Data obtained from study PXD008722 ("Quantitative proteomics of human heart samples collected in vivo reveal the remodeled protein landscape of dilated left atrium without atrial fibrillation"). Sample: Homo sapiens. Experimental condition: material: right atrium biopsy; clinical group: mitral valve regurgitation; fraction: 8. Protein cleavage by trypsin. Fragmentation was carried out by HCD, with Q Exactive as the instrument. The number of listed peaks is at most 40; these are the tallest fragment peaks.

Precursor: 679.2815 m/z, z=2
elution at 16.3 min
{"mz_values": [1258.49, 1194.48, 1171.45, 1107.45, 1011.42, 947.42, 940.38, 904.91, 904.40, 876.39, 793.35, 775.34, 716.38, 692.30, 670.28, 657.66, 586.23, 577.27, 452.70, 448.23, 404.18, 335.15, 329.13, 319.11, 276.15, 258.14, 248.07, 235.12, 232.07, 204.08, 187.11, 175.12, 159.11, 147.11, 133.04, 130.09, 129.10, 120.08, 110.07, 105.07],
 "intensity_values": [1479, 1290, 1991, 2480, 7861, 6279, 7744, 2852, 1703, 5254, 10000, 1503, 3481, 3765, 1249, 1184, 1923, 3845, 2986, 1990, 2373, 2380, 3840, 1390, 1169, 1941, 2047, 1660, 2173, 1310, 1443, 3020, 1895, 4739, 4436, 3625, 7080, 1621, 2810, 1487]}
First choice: VSC(+57.02)AM(+15.99)TDEIC(+57.02)R, probability 0.99
PTMs: carbamidomethylation on C3, oxidation on M5 and carbamidomethylation on C10
Chemical formula: C51H88N16O21S3
Monoisotopic mass: 1356.5472 Da
Mass error: +0.9 ppm
Intensity explained: 66%
From protein: Mitofusin-1 (MFN1, Q8IWA4)
Position in protein: 409-419
Protein's organism: Homo sapiens
Precursor neutral mass: 1356.548 Da
Fragment ions: imm(C(cam)) 133.04 | a2 159.11 | y1 175.12 | b2 187.11 | C(+57.02)A-CO internal 204.08 | C(+57.02)A internal 232.07 | SC(+57.02) internal 248.07 | SC(+57.02)A internal 319.11 | b3-H2O 329.13 | y2 335.15 | y3 448.23 | y4 577.27 | y9++ 586.23 | y5 692.30 | y6-H2O 775.34 | y6 793.35 | y7-CH4SO 876.39 | y7 940.38 | y8-CH4SO 947.42 | y8 1011.42 | y9-CH4SO 1107.45 | y9 1171.45 | y10-CH4SO 1194.48 | y10 1258.49